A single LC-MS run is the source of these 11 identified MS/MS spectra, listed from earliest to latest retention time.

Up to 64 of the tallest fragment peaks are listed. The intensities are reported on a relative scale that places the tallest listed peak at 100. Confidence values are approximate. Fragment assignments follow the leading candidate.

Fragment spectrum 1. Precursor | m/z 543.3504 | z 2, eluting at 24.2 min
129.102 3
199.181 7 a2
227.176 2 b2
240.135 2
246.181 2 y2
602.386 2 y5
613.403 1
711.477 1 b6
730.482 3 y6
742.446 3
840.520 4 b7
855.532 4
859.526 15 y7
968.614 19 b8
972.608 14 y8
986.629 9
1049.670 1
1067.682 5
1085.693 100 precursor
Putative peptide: ILEKKVEKV, secure, 99%
Mods: none | Precursor mass error: +0.6 ppm | Protein match: Heat shock protein HSP 90-alpha (HSP90AA1, P07900) | Position in protein: 578-586 | Order taken from the database: K5-V6

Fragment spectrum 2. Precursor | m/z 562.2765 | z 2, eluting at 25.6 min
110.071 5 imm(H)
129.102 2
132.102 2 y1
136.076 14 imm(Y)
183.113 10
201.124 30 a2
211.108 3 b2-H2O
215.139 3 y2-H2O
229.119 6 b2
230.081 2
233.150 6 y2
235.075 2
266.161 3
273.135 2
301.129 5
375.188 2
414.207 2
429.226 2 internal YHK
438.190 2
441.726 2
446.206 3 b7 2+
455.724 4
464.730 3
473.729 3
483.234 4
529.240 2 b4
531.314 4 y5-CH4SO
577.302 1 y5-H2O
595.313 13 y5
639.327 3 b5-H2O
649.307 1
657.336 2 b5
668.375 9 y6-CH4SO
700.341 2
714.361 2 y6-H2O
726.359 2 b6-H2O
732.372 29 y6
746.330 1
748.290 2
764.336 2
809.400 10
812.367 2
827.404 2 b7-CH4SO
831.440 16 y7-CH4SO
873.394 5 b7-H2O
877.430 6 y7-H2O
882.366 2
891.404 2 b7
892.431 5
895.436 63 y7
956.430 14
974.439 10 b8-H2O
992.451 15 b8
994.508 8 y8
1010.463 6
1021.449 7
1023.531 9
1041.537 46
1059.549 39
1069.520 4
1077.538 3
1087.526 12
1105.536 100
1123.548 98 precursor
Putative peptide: EVYHKSM(+15.99)TL, secure, 99%
Mods: oxidation on M7 | Precursor mass error: +0.4 ppm | Protein match: Proteasome subunit alpha type-5 (PSMA5, P28066) | Position in protein: 183-191 | Order taken from the database: S6-M7

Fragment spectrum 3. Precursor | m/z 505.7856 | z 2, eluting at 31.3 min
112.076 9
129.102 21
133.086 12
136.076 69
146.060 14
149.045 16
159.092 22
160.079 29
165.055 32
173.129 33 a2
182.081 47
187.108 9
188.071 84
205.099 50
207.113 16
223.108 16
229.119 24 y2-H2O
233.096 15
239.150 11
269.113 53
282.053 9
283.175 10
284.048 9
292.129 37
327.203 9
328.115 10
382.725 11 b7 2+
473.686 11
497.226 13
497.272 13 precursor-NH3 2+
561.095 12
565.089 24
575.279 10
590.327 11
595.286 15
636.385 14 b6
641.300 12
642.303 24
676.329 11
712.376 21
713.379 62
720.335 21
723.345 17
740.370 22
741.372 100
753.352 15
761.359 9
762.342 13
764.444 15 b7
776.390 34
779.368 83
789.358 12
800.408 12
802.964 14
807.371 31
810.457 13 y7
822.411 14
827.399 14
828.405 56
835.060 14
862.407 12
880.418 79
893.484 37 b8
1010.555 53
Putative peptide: SLKAHVQEV, probable, 90%
Mods: none | Precursor mass error: +1.0 ppm | Protein match: Kinectin (KTN1, Q86UP2) | Position in protein: 906-914 | Order taken from the database: S1-L2, K3-V6

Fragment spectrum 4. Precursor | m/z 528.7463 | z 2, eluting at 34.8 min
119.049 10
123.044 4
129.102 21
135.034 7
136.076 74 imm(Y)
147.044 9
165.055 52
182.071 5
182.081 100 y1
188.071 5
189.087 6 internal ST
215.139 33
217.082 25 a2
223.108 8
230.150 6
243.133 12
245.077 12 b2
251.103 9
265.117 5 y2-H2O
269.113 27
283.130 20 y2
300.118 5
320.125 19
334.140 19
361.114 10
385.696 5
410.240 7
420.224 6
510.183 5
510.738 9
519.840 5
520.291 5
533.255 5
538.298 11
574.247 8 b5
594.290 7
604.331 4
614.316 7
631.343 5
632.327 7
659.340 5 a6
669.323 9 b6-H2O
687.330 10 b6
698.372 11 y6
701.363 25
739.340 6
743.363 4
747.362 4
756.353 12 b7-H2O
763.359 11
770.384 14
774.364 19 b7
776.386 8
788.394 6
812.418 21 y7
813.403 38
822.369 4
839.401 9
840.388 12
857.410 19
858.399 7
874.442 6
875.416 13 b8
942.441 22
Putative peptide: DENKSLSTY, secure, 99%
Mods: none | Precursor mass error: +0.9 ppm | Protein match: Mitogen-activated protein kinase kinase kinase 7 (MAP3K7, O43318) | Position in protein: 576-584 | Order taken from the database: D1-E2, K4-S5

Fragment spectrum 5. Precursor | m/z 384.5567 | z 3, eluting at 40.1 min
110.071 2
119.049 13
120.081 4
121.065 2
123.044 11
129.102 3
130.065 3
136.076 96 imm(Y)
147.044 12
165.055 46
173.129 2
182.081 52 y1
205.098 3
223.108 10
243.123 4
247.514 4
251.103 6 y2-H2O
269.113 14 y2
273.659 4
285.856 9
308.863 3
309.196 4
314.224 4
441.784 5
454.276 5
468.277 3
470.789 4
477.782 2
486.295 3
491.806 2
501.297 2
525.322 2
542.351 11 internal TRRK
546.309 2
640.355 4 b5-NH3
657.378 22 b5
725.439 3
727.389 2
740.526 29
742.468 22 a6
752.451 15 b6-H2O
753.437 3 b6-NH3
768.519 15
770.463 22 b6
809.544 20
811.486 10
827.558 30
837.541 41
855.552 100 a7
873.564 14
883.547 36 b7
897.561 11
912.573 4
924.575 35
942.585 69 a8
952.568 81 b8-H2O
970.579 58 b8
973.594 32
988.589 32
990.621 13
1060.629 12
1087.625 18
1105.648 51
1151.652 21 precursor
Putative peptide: DTRRKILSY, secure, 98%
Mods: none | Precursor mass error: +2.1 ppm | Protein match: NFX1-type zinc finger-containing protein 1 (ZNFX1, Q9P2E3) | Position in protein: 944-952 | Order taken from the database: D1-K5

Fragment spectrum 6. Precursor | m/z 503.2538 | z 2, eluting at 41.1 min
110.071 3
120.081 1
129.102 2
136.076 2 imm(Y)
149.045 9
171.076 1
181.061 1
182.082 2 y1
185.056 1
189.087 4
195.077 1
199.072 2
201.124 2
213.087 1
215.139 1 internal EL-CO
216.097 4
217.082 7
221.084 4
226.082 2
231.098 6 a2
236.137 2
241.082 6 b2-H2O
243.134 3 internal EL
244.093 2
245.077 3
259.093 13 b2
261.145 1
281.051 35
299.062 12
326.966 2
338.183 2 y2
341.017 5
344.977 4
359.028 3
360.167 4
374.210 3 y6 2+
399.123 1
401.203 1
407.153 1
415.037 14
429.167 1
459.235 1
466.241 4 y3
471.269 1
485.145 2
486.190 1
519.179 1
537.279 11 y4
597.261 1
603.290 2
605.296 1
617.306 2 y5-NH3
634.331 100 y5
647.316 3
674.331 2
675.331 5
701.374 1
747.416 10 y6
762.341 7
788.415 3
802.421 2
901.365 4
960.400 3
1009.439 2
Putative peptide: EELPAQRY, secure, 99%
Mods: none | Precursor mass error: +0.3 ppm | Protein match: E3 ubiquitin-protein ligase SMURF1 (SMURF1, Q9HCE7) | Position in protein: 367-374 | Order taken from the database: none

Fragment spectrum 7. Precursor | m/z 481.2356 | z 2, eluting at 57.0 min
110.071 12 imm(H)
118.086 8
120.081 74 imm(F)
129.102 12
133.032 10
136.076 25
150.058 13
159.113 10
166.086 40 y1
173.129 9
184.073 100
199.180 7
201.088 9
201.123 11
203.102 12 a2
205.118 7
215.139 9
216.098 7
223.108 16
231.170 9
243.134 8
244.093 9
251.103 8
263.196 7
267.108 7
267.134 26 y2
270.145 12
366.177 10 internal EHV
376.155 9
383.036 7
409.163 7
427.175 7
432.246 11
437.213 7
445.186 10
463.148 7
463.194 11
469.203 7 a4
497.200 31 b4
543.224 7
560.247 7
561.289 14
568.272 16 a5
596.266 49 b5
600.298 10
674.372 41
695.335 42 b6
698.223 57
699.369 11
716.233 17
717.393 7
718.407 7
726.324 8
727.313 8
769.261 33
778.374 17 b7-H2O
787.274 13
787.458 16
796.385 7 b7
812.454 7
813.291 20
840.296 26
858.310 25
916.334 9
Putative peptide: TEEHVVTF, probable, 95%
Mods: none | Precursor mass error: +1.4 ppm | Protein match: E3 ubiquitin-protein ligase UBR2 (UBR2, Q8IWV8) | Position in protein: 943-950 | Order taken from the database: T1-H4

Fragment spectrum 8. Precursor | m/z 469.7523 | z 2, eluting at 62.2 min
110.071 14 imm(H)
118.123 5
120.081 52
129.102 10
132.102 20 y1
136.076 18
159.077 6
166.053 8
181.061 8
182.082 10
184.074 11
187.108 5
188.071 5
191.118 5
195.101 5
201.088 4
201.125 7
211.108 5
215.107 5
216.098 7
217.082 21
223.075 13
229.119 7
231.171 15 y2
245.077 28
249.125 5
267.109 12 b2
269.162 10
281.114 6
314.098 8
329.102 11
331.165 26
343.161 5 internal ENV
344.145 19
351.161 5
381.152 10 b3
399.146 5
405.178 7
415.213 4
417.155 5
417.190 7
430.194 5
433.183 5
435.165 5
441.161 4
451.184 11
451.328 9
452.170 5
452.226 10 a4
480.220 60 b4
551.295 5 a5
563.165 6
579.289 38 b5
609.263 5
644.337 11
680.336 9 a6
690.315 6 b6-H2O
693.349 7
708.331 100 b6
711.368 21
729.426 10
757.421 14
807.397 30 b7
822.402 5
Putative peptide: HENVVEVL, secure, 99%
Mods: none | Precursor mass error: +3.4 ppm | Protein match: Amyloid beta A4 precursor protein-binding family B member 1-interacting protein (APBB1IP, Q7Z5R6) | Position in protein: 237-244 | Order taken from the database: H1-E2

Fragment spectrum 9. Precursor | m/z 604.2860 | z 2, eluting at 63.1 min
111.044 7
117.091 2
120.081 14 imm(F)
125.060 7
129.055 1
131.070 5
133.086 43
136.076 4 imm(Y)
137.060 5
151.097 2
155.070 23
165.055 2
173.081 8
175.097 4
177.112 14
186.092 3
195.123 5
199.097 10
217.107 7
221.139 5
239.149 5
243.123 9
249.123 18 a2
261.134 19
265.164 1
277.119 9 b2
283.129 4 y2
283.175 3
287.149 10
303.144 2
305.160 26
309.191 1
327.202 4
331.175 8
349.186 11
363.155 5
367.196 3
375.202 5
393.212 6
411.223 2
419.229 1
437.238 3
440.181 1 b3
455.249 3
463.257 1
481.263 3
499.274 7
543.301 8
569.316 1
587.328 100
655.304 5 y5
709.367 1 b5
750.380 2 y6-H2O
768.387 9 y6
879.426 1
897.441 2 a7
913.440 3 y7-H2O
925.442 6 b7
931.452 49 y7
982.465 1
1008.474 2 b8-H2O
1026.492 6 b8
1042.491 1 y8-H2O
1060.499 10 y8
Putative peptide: FEYIRSETY, secure, 99%
Mods: none | Precursor mass error: +1.4 ppm | Protein match: Ras suppressor protein 1 (RSU1, Q15404) | Position in protein: 234-242 | Order taken from the database: S6-E7

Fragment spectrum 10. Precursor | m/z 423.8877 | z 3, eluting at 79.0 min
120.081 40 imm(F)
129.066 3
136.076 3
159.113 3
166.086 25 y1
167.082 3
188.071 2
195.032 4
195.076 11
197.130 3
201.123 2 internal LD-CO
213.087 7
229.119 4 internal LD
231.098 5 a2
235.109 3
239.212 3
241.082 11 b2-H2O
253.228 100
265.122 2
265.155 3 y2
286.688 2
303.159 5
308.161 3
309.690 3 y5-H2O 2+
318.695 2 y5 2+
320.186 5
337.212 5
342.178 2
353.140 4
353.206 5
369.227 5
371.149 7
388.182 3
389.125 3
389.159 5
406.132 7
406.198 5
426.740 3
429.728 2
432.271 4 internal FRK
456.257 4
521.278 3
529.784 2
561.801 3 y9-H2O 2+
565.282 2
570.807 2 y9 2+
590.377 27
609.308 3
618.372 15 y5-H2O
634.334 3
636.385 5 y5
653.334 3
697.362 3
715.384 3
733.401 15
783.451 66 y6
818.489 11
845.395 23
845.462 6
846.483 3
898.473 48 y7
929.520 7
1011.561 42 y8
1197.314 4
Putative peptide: EELDFRKSVF, secure, 99%
Mods: none | Precursor mass error: +0.9 ppm | Protein match: Lamin-B2 (LMNB2, Q03252) | Position in protein: 217-226 | Order taken from the database: R6-S8

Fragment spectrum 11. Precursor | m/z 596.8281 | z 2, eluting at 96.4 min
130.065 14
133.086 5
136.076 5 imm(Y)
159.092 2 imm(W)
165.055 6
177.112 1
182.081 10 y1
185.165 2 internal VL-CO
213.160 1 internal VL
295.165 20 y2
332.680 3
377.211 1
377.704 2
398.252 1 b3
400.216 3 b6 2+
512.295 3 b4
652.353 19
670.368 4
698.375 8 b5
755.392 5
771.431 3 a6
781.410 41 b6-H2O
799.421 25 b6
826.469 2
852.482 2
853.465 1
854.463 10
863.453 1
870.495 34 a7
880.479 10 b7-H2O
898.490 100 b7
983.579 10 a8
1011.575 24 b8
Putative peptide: RQINWTVLY, secure, 99%
Mods: none | Precursor mass error: +1.3 ppm | Protein match: Large ribosomal subunit protein eL24 (RPL24, P83731) | Position in protein: 47-55 | Order taken from the database: R1-I3

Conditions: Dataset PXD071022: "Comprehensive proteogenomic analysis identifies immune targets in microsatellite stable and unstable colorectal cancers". The sample analysed here came from Homo sapiens. The sample: material: primary tumor tissue (large intestine); clinical group: colorectal adenocarcinoma; extract: HLA class I peptides (W6/32 immunoprecipitation). No protease was used to prepare these peptides. Acquisition was done on Orbitrap Ascend.